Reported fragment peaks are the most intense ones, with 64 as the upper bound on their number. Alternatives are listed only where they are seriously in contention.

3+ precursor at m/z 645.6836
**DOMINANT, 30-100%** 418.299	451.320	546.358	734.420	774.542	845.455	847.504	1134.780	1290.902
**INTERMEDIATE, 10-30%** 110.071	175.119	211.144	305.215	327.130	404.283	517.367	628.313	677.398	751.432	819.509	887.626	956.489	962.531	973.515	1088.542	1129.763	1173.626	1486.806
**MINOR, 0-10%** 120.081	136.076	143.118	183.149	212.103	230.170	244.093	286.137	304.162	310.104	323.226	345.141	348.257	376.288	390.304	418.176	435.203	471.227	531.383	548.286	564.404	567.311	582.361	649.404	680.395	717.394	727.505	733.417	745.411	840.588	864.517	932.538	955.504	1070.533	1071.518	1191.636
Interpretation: [TMTpro]-IQMGIDQTVPLMER 99%
Calculated mass: 1934.0290 Da
Precursor mass error: -0.0 ppm
Intensity explained: 55%
Cleavages seen: 12 of 13
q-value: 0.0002
Neutral mass: 1934.029 Da
Peak annotations:
b4 734.420
b2 546.358
y7 845.455
b1 418.299
b5 847.504
b3 677.398
y9 1088.542
b6 962.531
y1 175.119
y8 973.515
whole tag 305.215
y5-NH3 628.313
int(DQT-H2O) 327.130
b8-H2O 1173.626
y8-NH3 956.489
a5 819.509
int(PL) 211.144
int(PL-CO) 183.149
a1 390.304
int(DQ) 244.093
y4 548.286
y3 435.203
y3-NH3 418.176
b4-NH3 717.394
y8-H2O 955.504
a3 649.404
b8 1191.636
y9-H2O 1070.533
int(PLME) 471.227
y2 304.162
int(DQT) 345.141
y9-NH3 1071.518

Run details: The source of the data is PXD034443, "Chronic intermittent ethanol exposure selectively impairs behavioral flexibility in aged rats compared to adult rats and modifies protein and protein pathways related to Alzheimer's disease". The origin of the sample is Rattus norvegicus. Experimental condition: material: hippocampus; time: young adult (8 weeks old at start); tmt mix: ethanol gavage and water gavage rats; fraction: 3. For digestion, trypsin was used. Which instrument? Q Exactive HF.